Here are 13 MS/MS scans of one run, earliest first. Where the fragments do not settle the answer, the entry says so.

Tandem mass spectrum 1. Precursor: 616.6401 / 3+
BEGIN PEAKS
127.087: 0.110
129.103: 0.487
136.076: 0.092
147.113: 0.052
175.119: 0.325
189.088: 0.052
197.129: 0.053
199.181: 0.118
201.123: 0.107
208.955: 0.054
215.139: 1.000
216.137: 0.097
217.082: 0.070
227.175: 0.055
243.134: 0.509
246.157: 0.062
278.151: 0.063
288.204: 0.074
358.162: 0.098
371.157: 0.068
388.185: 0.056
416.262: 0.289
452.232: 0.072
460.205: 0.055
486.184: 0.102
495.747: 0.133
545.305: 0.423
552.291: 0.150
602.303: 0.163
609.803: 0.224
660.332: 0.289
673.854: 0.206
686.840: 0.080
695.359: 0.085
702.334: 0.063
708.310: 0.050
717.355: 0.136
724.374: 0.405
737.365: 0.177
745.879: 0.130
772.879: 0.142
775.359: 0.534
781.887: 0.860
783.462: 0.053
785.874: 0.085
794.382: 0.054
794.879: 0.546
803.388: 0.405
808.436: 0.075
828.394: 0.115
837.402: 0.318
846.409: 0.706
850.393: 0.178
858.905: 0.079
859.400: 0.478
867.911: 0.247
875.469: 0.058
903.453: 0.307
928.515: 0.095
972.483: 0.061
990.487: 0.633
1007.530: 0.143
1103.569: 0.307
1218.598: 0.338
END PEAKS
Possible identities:
1. IEDTK(+43.01)DLSKDDEGALR | highly likely
Fragment annotation:
y1 175.12
int. DT-CO 189.09
int. LS 201.12
a2 215.14
int. DT 217.08
b2 243.13
y2 288.20
b3 358.16
y7++ 388.19
y4 416.26
y8++ 452.23
y9++ 495.75
y5 545.31
y10++ 552.29
y11++ 609.80
y6 660.33
y12-NH3++ 686.84
y12++ 695.36
b12-NH3++ 708.31
y13-NH3++ 737.37
y13++ 745.88
y7 775.36
y14-H2O++ 794.38
y14-NH3++ 794.88
y14++ 803.39
b15-H2O++ 828.39
b15++ 837.40
y15-H2O++ 858.91
y15-NH3++ 859.40
y15++ 867.91
y8 903.45
y9-H2O 972.48
y9 990.49
y10 1103.57
y11 1218.60

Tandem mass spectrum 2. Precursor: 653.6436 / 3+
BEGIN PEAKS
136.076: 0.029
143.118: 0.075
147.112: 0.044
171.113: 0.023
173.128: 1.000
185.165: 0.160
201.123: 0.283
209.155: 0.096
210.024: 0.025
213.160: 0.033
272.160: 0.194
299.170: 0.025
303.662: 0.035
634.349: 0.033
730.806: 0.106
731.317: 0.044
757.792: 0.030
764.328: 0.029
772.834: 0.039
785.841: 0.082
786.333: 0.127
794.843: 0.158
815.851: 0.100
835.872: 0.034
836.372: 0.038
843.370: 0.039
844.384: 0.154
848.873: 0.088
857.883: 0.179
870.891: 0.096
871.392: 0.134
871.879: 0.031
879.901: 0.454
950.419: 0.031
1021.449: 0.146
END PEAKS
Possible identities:
1. SIAVQAATNTTDNPQYVK + a calcium ion in place of two protons (+37.947 Da) (site open) | about even
Fragment annotation:
Imm-Y 136.08
int. AV-CO 143.12
y1 147.11
int. AV 171.11
a2 173.13
b2 201.12
b3 272.16
int. AVQ 299.17
y5 634.35
y14-H2O++ 785.84
y14-NH3++ 786.33
y14++ 794.84
y15-NH3++ 835.87
y15-NH3++ iso1 836.37
y15++ 844.38
y16-H2O++ 870.89
y16-NH3++ 871.39
y16++ 879.90

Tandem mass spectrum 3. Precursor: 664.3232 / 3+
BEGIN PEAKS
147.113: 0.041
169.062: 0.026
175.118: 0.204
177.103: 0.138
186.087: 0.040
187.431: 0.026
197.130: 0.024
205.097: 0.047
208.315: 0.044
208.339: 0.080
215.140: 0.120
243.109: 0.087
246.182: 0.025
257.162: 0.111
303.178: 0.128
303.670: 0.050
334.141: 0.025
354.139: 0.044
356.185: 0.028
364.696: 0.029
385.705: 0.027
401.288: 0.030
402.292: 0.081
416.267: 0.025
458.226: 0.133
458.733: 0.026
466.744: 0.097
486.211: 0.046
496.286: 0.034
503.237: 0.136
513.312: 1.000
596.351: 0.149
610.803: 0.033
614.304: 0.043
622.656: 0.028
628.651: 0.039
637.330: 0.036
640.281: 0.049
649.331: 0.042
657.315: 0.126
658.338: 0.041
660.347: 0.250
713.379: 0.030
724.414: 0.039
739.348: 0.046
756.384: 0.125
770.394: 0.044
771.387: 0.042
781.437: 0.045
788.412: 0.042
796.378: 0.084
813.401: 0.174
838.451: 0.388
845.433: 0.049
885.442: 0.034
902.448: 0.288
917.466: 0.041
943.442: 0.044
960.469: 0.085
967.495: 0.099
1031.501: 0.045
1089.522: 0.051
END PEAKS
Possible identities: no reliable match

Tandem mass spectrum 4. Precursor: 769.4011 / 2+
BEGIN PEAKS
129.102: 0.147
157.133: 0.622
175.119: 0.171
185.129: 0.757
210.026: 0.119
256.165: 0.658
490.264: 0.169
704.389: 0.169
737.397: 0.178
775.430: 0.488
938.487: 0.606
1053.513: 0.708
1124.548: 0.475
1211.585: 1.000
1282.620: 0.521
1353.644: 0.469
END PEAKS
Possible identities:
1. AIAASAE(+14.02)YATLSAER | less likely
2. AIAASAEYATLSAE(+14.02)R | less likely
Fragment annotation (first sequence):
a2 157.13
y1 175.12
b2 185.13
b3 256.17
y9 1053.51
y10 1124.55
y11 1211.59
y12 1282.62
y13 1353.64

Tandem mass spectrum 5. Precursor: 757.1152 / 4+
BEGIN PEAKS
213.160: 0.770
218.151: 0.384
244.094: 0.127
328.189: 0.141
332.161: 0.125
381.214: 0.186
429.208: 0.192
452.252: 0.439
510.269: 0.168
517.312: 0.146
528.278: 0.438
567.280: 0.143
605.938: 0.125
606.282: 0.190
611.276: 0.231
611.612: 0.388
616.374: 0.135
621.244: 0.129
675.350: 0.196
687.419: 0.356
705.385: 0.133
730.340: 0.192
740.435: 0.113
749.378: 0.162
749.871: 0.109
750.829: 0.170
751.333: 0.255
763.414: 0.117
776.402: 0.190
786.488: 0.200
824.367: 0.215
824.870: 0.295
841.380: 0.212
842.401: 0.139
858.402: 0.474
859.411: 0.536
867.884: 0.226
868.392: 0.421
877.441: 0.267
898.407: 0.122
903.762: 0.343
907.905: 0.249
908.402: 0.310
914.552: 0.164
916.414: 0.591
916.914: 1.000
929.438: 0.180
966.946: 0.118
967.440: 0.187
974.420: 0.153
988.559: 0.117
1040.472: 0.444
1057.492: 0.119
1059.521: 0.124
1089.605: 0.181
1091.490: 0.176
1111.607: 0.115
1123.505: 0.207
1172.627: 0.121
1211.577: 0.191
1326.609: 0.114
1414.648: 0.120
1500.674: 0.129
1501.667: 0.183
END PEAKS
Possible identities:
1. LVDGAGKVFSTQAFNNDAMQAQYDAYAK isolated at M+2 | highly likely
Fragment annotation:
b2 213.16
y2 218.15
int. DGA 244.09
b3 328.19
y3 381.21
y4 452.25
y5 567.28
y6 730.34
b8 740.44
y7-NH3 841.38
y7 858.40
y7 iso1 859.41
y8 929.44
y9-NH3 1040.47
y9 1057.49

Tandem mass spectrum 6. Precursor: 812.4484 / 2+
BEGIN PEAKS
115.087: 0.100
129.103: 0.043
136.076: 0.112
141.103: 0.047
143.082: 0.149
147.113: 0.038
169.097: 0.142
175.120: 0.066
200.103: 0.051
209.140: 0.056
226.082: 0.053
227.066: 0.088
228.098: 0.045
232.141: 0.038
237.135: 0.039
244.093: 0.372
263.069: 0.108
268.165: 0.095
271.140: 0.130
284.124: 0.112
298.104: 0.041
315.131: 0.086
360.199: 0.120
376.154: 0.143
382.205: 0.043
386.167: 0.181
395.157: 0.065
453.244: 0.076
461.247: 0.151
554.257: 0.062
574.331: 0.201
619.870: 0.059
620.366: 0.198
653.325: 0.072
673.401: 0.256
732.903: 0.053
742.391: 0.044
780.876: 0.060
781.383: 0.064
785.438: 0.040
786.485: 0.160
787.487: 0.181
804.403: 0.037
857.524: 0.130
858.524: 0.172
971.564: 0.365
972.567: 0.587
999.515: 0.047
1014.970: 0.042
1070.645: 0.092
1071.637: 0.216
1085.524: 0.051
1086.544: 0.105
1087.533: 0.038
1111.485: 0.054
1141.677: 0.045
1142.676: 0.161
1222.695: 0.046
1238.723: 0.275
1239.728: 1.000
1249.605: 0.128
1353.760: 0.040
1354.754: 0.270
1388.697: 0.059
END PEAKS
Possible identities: no peptide assigned

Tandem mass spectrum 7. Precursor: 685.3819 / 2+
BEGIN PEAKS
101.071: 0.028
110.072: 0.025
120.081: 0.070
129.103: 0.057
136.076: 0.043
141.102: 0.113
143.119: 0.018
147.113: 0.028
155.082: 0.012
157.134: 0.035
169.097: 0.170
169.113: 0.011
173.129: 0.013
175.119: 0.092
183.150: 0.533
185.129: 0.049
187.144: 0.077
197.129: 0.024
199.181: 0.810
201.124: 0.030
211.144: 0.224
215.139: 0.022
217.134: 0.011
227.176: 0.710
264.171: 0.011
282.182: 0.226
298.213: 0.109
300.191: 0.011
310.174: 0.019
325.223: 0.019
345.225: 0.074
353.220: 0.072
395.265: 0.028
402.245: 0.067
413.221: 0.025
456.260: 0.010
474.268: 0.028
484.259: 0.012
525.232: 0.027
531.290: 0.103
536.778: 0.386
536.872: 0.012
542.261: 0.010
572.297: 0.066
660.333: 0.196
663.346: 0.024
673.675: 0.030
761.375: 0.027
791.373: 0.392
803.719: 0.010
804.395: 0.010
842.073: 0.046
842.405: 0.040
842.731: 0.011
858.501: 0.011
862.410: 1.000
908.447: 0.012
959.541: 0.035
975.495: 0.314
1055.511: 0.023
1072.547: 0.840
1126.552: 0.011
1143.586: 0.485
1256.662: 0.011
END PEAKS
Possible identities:
1. LIAPIAME(+57.02)EGLR | about even
2. LIAPIAMEE(+57.02)GLR | less likely
Fragment annotation (first sequence):
int. AP-CO 141.10
int. IA-CO 157.13
int. AP 169.10
y1 175.12
int. PI-CO 183.15
int. IA 185.13
a2 199.18
int. PI 211.14
b2 227.18
int. IAP 282.18
b3 298.21
y3 345.23
int. APIA 353.22
b4 395.27
int. PIAM 413.22
y4-H2O 456.26
y4 474.27
y9++ 536.78
y10++ 572.30
y5 660.33
y6 791.37
y7 862.41
y8 975.50
y9 1072.55
y10-NH3 1126.55
y10 1143.59
y11 1256.66

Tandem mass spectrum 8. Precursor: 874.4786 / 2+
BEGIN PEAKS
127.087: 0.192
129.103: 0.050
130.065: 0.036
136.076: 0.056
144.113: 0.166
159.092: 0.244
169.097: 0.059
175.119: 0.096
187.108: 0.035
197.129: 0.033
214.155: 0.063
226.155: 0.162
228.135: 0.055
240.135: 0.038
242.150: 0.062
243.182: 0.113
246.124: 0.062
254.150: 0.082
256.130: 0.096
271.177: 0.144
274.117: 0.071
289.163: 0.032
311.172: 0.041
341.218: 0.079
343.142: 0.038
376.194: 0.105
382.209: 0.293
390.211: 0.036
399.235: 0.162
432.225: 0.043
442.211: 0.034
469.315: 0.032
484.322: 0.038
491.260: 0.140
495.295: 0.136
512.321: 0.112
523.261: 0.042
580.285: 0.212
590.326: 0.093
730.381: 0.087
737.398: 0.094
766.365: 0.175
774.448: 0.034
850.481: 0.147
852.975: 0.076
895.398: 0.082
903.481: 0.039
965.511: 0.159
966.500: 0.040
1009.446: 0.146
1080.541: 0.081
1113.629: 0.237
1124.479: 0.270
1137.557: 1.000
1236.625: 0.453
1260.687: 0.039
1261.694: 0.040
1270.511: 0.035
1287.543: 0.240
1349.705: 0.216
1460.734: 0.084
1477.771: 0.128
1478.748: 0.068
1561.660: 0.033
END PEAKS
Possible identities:
1. K(+43.01)VQLVGDDLFVTNTR | highly likely
Fragment annotation:
a1 144.11
y1 175.12
int. QL-CO 214.16
int. VQ 228.14
int. QL 242.15
a2 243.18
b2-NH3 254.15
b2 271.18
int. VQL 341.22
b3-NH3 382.21
y3 390.21
b3 399.24
a4 484.32
y4 491.26
b4-NH3 495.30
b4 512.32
y5 590.33
y13-H2O++ 730.38
y6 737.40
y7 850.48
y8 965.51
y9 1080.54
y10 1137.56
y11 1236.63
y12 1349.71
y13-NH3 1460.73
y13 1477.77

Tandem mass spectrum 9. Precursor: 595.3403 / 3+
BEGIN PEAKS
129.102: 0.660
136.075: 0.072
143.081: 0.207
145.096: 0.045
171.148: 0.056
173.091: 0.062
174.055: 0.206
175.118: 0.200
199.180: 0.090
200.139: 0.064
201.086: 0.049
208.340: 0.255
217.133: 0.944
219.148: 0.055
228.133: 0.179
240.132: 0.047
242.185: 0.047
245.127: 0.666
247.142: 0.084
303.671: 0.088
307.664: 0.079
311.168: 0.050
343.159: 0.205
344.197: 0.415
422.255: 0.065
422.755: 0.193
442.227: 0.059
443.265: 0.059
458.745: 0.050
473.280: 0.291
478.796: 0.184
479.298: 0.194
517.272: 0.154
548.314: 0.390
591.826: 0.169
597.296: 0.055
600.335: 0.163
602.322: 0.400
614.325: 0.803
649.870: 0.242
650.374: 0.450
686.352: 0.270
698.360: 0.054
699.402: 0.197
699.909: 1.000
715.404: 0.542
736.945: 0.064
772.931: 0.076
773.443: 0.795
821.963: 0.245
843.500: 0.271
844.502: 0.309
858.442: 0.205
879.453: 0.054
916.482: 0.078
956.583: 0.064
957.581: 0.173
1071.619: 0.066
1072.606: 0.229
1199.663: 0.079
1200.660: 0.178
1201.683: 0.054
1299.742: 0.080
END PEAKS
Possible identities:
1. AAPFVVQDIKIEGLQR | almost certain
Fragment annotation:
b2 143.08
y1 175.12
b3 240.13
int. VQD 343.16
int. PFV 344.20
y7++ 422.26
int. VVQD 442.23
int. PFVV 443.27
y4 473.28
y8++ 478.80
y8++ iso1 479.30
y10-NH3++ 591.83
y10++ 600.34
y5 602.32
y11++ 649.87
y12++ 699.40
y6 715.40
y13++ 772.93
y7 843.50
y8 956.58
y9 1071.62
y10 1199.66

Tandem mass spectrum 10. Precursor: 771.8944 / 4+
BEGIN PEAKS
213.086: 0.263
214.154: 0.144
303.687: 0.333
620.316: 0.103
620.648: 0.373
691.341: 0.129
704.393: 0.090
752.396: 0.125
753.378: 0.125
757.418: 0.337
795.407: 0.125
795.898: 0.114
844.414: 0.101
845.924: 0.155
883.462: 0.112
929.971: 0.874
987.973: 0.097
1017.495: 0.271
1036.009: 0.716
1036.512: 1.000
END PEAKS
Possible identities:
1. QILQETGLEPDPATLAEKMEMPEDKIR isolated at M+2 | about even
Fragment annotation:
int. PD 213.09
a2 214.15
y16+++ 620.32
y16+++ iso1 620.65
b7-H2O 752.40
b7-NH3 753.38
y6 757.42
y13++ 795.41
y14++ 845.92
y16++ 929.97
y8 1017.50
y18++ 1036.01
y18++ iso1 1036.51

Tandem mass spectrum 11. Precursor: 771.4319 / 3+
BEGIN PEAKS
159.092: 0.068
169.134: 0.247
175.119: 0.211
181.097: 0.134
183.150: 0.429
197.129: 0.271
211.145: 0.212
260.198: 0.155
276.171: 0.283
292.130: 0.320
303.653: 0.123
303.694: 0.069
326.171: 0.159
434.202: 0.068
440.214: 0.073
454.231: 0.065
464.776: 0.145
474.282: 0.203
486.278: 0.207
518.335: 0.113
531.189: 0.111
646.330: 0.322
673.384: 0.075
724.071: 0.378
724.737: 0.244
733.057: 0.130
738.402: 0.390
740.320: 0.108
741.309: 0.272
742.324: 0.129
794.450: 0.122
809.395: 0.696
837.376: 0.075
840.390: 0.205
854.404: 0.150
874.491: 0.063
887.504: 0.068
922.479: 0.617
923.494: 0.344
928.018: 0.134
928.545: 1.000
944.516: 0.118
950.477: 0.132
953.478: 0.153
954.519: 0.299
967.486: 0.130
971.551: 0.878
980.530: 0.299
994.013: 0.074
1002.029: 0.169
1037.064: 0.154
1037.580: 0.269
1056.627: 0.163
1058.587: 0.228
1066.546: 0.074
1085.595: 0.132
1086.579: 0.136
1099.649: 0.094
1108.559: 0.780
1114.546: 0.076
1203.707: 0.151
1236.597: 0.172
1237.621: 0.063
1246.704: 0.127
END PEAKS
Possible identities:
1. VPLDNWDILFKPENISK(+43.01)LK | about even
2. VPLDNWDILFKPENLSK(+43.01)LK | about even
Fragment annotation (first sequence):
Imm-W 159.09
a2 169.13
b2 197.13
y2 260.20
int. PLD 326.17
int. PLDN 440.21
int. PENI 454.23
y8++ 486.28
y4 518.34
y18+++ 738.40
y13++ 794.45
b7 840.39
y7 874.49
y14++ 887.50
y15++ 944.52
b8 953.48
y8-NH3 954.52
y8 971.55
y16++ 1002.03
y17++ 1058.59
b9 1066.55
y9 1099.65
y10 1246.70

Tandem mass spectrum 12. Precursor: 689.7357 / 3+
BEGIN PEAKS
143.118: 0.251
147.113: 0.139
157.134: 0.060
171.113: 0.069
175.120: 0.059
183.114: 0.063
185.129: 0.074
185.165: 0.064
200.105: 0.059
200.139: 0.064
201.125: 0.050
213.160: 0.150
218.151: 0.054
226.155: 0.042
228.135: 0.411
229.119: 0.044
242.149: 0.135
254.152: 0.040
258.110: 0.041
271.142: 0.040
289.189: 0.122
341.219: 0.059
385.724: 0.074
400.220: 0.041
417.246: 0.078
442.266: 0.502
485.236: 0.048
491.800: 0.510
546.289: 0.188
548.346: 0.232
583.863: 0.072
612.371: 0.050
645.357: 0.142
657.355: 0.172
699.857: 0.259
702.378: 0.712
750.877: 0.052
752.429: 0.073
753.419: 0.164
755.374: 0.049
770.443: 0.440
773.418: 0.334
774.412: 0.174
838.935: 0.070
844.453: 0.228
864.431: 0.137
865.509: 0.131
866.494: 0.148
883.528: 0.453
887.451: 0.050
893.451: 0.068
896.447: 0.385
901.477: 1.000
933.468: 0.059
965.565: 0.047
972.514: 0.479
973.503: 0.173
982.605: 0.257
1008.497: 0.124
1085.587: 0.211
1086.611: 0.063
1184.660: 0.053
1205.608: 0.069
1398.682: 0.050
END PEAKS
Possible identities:
1. (+43.01)-KVSLADLIVLAGAAGVEQAAK | highly likely
Fragment annotation:
y1 147.11
int. LA-CO 157.13
int. LA 185.13
int. IV-CO 185.17
int. QA 200.11
y2-H2O 200.14
y2-NH3 201.13
int. IV 213.16
y2 218.15
int. AGV 228.14
int. DL 229.12
int. LAG 242.15
b2-NH3 254.15
int. EQ 258.11
int. QAA 271.14
y3 289.19
int. VLAG 341.22
b7++ 385.72
y4-NH3 400.22
y4 417.25
b8++ 442.27
b9++ 491.80
y5 546.29
b10++ 548.35
b11++ 583.86
b12++ 612.37
y6 645.36
b6 657.36
y7 702.38
b7-H2O 752.43
b7-NH3 753.42
b7 770.44
y8 773.42
y9 844.45
b8-H2O 865.51
b8-NH3 866.49
b8 883.53
y10 901.48
b9-NH3 965.57
y11 972.51
b9 982.61
y12 1085.59
y13 1184.66

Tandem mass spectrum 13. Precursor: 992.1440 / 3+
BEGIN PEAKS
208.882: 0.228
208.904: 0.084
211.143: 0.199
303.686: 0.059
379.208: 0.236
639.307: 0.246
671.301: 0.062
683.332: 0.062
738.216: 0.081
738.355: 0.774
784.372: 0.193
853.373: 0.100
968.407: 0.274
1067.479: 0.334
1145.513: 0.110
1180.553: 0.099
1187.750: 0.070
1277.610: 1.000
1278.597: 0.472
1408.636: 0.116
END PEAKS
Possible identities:
1. LNDEQAIVATTDFFMPIVDDPFDFGR isolated at M+1 | highly likely
Fragment annotation:
int. PI 211.14
y3 379.21
y11++ 639.31
b6 671.30
y6 738.36
b7 784.37
y7 853.37
y8 968.41
y9 1067.48
y10 1180.55
y11 1277.61
y12 1408.64

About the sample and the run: Material from Burkholderia sp. H5.7(2011) was analysed. The sample: strain: SRS-46; genome: SAMN08567954; material: cells; treatment: untreated (no uranium); dose: 0 µM uranium; time: 1 day; medium: 4 M medium with 0.04% yeast extract. Enzyme used for proteolysis: trypsin. MS instrument: Q Exactive.